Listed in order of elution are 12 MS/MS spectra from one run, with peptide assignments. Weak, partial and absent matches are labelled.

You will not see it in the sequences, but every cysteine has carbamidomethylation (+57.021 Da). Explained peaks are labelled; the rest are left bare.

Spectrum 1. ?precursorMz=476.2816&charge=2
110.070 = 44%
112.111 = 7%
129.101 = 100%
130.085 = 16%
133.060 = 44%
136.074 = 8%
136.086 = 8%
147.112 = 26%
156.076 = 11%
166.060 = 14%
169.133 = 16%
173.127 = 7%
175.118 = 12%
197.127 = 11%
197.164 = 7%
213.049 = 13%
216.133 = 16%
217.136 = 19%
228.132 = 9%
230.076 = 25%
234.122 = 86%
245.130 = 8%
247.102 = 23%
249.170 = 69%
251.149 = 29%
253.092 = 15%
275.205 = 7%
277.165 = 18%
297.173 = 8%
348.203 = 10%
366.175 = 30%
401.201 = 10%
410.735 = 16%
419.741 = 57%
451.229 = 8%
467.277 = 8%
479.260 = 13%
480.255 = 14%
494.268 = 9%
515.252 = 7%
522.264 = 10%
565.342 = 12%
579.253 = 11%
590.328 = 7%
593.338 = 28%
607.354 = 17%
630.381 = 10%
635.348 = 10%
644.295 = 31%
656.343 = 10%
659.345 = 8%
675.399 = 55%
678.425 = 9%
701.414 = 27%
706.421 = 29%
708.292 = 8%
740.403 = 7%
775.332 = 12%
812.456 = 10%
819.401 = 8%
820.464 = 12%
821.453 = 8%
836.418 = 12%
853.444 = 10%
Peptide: no peptide assigned

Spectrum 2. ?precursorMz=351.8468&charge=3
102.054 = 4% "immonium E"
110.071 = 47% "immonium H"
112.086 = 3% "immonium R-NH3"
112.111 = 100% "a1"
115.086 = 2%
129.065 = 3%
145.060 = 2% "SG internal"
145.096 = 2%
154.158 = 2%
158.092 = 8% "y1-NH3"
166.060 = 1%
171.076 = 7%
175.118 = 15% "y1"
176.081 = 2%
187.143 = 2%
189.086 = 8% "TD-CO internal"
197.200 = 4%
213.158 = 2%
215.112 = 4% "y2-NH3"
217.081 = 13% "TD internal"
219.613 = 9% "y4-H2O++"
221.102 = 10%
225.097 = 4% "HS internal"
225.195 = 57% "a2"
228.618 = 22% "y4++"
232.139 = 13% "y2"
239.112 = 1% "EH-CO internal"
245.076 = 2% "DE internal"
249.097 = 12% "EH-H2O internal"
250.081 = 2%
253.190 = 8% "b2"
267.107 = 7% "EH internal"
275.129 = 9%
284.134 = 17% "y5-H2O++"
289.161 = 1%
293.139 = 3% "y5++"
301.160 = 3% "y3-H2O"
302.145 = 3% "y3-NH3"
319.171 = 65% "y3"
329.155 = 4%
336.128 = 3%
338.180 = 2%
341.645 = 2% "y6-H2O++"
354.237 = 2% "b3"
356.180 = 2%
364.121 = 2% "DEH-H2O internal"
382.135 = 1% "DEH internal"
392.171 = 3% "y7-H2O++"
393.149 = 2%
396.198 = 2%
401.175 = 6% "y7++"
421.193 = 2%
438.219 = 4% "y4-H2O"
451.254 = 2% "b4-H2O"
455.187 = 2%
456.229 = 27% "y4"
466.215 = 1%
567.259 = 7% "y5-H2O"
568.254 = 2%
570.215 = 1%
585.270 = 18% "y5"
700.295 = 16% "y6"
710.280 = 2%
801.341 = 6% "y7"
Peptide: [+26.0157]-IITDEHSGR [90%]
Theoretical neutral mass: 1052.5251 Da; Bond coverage: 7 of 8; Species: Flavobacterium johnsoniae; Residues whose order the peaks leave open: I1-I2

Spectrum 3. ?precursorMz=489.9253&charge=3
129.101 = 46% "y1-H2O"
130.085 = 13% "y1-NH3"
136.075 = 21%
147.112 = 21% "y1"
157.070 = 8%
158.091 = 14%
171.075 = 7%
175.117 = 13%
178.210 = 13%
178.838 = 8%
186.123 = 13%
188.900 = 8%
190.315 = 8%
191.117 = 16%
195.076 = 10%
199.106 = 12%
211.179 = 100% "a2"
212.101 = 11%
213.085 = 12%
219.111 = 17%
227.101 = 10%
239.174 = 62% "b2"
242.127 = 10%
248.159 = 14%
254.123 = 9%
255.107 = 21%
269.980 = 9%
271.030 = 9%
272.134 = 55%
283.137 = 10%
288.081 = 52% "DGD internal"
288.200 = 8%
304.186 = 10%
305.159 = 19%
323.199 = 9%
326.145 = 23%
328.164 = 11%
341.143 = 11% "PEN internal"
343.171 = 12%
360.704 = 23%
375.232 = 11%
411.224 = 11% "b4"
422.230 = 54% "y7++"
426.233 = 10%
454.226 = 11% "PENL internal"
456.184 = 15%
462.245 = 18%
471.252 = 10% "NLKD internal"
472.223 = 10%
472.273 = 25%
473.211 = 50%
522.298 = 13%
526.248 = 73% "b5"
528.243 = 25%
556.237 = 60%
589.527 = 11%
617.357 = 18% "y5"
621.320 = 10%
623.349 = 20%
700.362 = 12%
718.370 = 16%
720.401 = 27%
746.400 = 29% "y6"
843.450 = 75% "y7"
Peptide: [+26.0157]-IVDGDVPENLKDK [85%] or none of these [15%]
Theoretical neutral mass: 1466.7617 Da; Bond coverage: 7 of 12; Species: Flavobacterium johnsoniae; Residues whose order the peaks leave open: I1-V2, D3-G4, N9-D12

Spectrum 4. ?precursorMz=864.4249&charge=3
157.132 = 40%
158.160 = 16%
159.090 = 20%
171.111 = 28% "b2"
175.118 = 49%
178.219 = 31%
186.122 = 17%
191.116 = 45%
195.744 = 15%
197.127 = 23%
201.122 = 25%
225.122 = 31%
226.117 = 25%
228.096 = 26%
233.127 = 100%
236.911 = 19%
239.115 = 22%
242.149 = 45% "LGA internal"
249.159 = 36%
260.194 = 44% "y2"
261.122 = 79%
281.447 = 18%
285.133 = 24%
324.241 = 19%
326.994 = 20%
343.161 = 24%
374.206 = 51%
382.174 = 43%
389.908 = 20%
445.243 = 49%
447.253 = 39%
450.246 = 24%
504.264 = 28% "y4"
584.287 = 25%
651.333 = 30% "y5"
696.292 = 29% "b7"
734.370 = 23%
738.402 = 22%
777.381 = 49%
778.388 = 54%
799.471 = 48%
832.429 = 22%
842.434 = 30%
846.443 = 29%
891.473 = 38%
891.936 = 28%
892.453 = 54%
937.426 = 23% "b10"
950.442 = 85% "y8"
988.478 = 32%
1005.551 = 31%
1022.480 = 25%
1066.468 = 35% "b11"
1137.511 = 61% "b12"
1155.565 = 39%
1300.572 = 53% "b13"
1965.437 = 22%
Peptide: GIDDAHSLGAEAYIVKPSDFDELK with an M+1 precursor [90%]
Elemental formula: C115H176N28O40; Theoretical neutral mass: 2589.2599 Da; Bond coverage: 10 of 23; Species: Flavobacterium johnsoniae; Residues whose order the peaks leave open: G1-I2, D3-S7, L8-A10, I14-K16, P17-D19, D21-E22, L23-K24

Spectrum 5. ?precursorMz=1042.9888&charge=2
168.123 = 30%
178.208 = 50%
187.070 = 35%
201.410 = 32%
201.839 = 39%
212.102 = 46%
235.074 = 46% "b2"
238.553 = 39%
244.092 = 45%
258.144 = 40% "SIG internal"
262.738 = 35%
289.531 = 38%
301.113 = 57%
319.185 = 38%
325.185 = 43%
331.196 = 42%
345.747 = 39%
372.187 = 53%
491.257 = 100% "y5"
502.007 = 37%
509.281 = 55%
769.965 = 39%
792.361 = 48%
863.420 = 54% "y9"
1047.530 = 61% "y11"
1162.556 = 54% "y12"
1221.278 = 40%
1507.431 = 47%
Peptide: SM[+15.9949]VNAYQIDAISIGN[+0.9840]GTASR [75%] or none of these [25%]

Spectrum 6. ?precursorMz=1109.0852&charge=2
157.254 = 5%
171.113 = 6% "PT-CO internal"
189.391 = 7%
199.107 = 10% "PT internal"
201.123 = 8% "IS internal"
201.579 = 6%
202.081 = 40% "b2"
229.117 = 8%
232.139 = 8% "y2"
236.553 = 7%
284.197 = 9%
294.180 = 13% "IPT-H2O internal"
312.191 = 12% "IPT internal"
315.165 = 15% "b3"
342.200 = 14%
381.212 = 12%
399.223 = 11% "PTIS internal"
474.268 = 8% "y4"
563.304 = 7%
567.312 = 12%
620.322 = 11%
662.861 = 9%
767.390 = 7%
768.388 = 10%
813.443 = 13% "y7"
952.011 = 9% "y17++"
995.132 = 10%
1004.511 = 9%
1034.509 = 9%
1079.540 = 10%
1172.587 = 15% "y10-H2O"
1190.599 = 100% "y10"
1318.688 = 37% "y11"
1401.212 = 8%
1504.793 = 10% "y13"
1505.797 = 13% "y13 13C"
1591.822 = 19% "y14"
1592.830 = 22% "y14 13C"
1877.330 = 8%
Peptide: SNIPTISSVKP[+15.9949]YTPLELEGR [40%] or none of these [60%]

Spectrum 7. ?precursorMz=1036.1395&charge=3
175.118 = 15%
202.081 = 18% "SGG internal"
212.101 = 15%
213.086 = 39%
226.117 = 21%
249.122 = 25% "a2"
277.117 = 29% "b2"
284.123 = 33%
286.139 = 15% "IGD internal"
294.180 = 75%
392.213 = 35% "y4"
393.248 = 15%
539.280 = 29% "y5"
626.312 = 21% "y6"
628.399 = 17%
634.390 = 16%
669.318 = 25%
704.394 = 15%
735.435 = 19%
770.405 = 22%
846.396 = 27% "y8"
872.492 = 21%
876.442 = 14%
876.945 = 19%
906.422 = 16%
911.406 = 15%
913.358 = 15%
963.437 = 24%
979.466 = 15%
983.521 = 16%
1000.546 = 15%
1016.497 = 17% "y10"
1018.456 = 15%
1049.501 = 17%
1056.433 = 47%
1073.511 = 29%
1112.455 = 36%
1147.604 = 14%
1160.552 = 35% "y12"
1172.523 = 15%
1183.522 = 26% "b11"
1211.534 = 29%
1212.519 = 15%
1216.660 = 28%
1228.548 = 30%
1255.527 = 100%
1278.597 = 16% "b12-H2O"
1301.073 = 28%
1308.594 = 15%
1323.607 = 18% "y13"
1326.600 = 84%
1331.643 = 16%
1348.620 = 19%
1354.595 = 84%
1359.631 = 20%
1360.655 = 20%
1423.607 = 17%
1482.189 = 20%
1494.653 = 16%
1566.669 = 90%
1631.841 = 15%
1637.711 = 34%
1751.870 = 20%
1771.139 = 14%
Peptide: FEGSPYKN[+0.9840]GTTIGDLNSYSGGLGYSFGSTK with an M+1 precursor [90%]
Elemental formula: C138H201N33O49; Theoretical neutral mass: 3104.4251 Da; Bond coverage: 9 of 29; Species: Flavobacterium johnsoniae; Residues whose order the peaks leave open: F1-E2, G3-T11, I12-S17, S19-G20, G21-L22, G23-Y24, G27-K30

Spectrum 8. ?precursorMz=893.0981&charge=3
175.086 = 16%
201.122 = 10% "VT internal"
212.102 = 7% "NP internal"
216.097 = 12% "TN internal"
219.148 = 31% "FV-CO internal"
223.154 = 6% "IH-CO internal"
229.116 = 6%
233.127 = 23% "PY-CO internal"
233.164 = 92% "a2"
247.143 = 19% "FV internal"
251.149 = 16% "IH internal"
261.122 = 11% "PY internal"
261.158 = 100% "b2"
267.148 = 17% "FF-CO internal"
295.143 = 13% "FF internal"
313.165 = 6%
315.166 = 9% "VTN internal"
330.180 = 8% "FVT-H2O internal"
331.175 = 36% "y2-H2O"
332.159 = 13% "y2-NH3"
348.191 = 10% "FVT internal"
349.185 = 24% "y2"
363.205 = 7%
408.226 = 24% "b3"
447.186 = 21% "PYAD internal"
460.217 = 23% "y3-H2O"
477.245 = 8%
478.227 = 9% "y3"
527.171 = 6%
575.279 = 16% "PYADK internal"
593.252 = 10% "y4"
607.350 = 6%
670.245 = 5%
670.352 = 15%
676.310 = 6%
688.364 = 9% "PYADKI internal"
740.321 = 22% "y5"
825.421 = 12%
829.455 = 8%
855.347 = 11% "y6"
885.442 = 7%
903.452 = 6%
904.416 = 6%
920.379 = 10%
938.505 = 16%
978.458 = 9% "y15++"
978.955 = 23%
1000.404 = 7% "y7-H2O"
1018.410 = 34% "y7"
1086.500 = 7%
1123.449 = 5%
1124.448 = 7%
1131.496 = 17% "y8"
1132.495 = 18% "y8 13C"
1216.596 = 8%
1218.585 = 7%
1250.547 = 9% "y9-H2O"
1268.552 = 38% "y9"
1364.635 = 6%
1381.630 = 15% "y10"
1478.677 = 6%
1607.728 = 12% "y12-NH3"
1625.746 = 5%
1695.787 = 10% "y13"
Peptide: LFFVTNPYADKIHIYDFDEW[+15.9949]K [75%] or none of these [25%]

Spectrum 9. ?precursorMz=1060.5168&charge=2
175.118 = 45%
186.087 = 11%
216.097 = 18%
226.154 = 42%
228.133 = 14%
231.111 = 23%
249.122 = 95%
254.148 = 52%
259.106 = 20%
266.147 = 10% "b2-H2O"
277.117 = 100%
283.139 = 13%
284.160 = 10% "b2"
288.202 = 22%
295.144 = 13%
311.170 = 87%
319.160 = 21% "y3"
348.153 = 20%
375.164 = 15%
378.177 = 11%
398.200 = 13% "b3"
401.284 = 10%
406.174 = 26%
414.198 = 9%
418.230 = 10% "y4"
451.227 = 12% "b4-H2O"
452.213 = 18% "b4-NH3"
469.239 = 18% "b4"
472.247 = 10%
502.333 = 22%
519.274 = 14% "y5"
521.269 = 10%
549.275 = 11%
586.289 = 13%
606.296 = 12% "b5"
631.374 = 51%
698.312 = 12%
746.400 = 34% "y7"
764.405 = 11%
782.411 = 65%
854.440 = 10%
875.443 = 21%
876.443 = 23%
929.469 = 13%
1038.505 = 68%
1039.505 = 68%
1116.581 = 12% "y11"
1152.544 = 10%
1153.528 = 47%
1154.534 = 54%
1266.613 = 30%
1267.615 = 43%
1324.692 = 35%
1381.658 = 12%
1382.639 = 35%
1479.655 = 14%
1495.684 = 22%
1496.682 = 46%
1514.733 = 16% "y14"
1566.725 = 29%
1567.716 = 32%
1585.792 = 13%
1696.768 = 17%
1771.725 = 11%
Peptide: [+42.0106]-QLNAHPWDALDANLTVGDK [40%] or none of these [60%]

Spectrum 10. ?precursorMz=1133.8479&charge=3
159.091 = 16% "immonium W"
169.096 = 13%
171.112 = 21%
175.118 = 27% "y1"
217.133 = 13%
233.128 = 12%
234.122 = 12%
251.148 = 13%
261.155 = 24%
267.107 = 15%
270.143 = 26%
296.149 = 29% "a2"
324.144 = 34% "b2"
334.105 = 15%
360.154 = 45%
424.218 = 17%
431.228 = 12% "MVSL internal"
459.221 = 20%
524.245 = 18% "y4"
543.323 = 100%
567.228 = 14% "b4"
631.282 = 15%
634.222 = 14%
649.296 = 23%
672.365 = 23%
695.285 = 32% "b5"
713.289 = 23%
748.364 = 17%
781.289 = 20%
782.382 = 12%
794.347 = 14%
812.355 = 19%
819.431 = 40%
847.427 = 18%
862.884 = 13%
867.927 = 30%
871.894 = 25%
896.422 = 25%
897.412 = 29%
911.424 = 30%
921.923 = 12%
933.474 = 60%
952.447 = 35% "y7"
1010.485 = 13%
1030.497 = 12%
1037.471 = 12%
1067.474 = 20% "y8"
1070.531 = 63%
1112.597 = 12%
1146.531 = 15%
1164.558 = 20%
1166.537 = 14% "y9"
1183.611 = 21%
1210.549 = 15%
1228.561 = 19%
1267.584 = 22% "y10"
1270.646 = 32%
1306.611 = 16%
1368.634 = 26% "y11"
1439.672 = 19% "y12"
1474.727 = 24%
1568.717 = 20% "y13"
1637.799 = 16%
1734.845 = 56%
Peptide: HWNEQPMVSLDHQEVEATTVDLWESFDR with an M+1 precursor [90%]
Elemental formula: C149H216N40O50S; Theoretical neutral mass: 3397.5310 Da; Bond coverage: 12 of 27; Species: Flavobacterium johnsoniae; Residues whose order the peaks leave open: H1-W2, N3-E4, P6-V15, L22-E24, S25-D27

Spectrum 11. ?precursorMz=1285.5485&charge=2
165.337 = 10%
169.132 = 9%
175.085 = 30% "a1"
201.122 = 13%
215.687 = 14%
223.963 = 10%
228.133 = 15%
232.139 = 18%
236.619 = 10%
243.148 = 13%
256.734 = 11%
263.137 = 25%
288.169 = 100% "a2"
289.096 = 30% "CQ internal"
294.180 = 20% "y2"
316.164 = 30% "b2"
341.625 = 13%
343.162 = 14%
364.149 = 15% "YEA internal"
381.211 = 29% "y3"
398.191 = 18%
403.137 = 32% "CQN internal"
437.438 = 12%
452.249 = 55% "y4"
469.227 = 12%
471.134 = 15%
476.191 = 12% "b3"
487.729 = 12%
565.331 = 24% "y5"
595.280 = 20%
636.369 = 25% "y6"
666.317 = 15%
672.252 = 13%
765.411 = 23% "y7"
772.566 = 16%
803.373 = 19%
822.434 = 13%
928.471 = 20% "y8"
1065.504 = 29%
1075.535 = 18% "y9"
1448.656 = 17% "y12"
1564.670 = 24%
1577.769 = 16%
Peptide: W[+15.9949]ICQNMGVDEEDFYEAIASFK with an M+2 precursor [98%]
Elemental formula: C114H162N26O38S2; Theoretical neutral mass: 2567.0985 Da; Bond coverage: 11 of 20; Species: Flavobacterium johnsoniae; Residues whose order the peaks leave open: W1-I2, Q4-D9, E10-D12, F20-K21

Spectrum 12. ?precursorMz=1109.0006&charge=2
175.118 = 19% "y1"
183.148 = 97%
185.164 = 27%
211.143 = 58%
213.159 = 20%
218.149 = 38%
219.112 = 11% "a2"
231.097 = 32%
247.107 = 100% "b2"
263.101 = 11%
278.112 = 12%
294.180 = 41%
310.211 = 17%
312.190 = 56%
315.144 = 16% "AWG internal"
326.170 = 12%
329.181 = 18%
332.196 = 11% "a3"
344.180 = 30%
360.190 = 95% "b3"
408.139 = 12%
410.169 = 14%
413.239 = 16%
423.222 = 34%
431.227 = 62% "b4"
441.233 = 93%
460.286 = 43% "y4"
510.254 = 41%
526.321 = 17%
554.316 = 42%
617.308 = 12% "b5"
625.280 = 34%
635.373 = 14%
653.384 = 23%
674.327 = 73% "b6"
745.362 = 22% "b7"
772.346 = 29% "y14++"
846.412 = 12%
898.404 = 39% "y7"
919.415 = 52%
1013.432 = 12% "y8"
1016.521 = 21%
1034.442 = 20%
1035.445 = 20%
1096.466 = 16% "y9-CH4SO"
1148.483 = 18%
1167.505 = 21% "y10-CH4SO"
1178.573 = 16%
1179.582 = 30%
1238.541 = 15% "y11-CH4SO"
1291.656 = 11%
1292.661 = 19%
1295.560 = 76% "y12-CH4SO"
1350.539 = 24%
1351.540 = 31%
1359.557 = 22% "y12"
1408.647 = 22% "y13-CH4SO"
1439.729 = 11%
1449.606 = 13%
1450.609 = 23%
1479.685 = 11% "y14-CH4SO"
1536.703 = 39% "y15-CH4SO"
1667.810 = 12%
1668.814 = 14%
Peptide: [+26.0157]-YGIAWGAIGAAM[+15.9949]DCYDTALR [90%]
Theoretical neutral mass: 2216.0031 Da; Bond coverage: 11 of 19; Species: Flavobacterium johnsoniae; Residues whose order the peaks leave open: Y1-G2, G9-M12, C14-D16, T17-L19

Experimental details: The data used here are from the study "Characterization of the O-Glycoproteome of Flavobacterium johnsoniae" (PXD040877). Sample: Flavobacterium johnsoniae UW101. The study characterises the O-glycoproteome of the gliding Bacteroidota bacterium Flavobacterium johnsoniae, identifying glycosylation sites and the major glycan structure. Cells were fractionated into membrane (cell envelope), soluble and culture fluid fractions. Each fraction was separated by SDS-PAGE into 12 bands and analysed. Experimental condition: strain: UW101; material: soluble fraction; extract: SDS-PAGE gel bands, trypsin digest. Cleavage enzyme: trypsin. The instrument was Orbitrap Fusion Lumos.